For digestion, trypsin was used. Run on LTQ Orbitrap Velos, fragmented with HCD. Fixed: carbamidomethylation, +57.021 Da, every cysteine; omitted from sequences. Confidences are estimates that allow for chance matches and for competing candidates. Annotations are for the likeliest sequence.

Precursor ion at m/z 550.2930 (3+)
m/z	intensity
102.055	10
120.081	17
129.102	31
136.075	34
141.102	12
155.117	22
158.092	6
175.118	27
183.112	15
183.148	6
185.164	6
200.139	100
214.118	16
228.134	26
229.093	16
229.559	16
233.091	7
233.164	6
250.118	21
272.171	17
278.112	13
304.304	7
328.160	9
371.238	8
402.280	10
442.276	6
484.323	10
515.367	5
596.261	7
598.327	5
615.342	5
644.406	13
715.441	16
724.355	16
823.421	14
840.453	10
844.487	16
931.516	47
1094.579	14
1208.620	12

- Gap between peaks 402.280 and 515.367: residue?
  The peaks are 113.087 apart, matching leucine or isoleucine (L/I) with residue mass 113.084.

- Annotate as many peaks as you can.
  200.139	a2
931.516	y8
136.075	imm. Y
175.118	y1
228.134	b2
250.118	internal-NY-CO
214.118	internal-VN
715.441	y6
844.487	y7
229.093	internal-NN
1094.579	y9
644.406	y5
278.112	internal-NY
1208.620	y10
102.055	imm. E
402.280	y3
328.160	internal-VNN
158.092	y1-NH3
515.367	y4

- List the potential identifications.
  NIVNNYSEAEIKVR
Assignment confidence: 99%